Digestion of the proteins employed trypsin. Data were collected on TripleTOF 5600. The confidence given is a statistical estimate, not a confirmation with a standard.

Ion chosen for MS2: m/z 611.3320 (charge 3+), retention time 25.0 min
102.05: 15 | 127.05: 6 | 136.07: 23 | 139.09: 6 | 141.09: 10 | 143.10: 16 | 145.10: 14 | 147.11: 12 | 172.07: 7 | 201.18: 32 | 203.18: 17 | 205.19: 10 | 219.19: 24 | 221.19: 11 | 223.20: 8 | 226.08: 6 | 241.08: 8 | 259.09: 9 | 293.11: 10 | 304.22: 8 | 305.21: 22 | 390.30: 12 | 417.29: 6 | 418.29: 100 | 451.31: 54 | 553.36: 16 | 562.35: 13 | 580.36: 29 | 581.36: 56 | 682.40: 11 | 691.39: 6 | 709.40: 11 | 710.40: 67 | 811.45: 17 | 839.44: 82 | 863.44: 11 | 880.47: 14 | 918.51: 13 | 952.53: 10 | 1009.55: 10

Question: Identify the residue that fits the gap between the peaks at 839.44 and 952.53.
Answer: For a gap of 113.09, the match is leucine or isoleucine (L/I), with residue mass 113.08.

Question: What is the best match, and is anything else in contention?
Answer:
#1 (itraq8)-LYEELGNEEK(itraq8) (confidence 0.99)

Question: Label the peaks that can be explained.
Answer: imm E at 102.05, imm Y at 136.07, internal-GN at 172.07, internal-EE-H2O at 241.08, internal-EE at 259.09, internal-YE at 293.11, a1 at 390.30, b1 at 418.29, y1 at 451.31, a2 at 553.36, y2-H2O at 562.35, y2 at 580.36, b2 at 581.36, a3 at 682.40, y3-H2O at 691.39, y3 at 709.40, b3 at 710.40, a4 at 811.45, b4 at 839.44, y5-NH3 at 863.44, y5 at 880.47, b5 at 952.53, b6 at 1009.55

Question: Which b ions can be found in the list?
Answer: b1, b2, b3, b4, b5 and b6.